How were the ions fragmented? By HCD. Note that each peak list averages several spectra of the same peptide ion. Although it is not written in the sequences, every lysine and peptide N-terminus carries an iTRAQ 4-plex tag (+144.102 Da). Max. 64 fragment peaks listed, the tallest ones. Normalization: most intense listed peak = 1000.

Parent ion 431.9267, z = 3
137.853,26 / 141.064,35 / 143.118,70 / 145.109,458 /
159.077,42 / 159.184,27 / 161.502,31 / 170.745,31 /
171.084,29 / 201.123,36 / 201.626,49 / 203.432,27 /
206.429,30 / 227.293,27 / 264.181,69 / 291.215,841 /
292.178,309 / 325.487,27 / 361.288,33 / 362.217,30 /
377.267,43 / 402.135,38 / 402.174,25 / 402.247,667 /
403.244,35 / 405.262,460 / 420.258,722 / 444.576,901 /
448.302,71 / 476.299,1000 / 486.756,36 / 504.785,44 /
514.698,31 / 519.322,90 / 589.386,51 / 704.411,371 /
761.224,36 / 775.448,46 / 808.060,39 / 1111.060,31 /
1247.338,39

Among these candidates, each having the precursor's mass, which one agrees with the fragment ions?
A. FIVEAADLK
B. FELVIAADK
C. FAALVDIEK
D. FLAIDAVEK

D, peptide FLAIDAVEK. Matched ions (b and y): 6 for A, 2 for B, 3 for C and 9 for D.

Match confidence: 99%
Fragment matches:
145.109 tag ion
201.626 y2-H2O 2+
264.181 a1
291.215 y1
292.178 b1
377.267 a2
402.247 y2-H2O
403.244 y2-H2O iso1
405.262 b2
420.258 y2
448.302 a3
476.299 b3
519.322 y3
589.386 b4
704.411 b5
775.448 b6